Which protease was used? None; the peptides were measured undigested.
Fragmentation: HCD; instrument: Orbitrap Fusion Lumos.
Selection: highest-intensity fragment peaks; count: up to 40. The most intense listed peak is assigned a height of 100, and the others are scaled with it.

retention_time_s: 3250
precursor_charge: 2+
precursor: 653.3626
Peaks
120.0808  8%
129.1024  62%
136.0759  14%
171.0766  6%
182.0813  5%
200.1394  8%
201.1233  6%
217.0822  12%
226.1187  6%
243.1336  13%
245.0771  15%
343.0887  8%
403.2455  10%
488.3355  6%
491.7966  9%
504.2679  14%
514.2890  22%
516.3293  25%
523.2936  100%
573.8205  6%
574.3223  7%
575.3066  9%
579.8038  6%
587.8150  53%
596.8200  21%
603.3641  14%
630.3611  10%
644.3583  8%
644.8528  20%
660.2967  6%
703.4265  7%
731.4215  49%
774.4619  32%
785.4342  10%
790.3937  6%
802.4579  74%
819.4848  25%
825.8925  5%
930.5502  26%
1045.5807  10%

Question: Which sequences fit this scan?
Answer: RFVLSQAKDEL (confident)

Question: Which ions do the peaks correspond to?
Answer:
504.2679 y4
575.3066 y5
790.3937 y7
403.2455 b3
516.3293 b4
603.3641 b5
731.4215 b6
802.4579 b7
930.5502 b8
1045.5807 b9
523.2936 b9++
587.8150 b10++
243.1336 y2-H2O
785.4342 b7-NH3
514.2890 b9-H2O++
488.3355 a4
703.4265 a6
774.4619 a7
644.3583 precursor-H2O++
644.8528 precursor-NH3++
200.1394 int(AK)
201.1233 int(LS)
217.0822 int(DE-CO)
245.0771 int(DE)
120.0808 Imm-F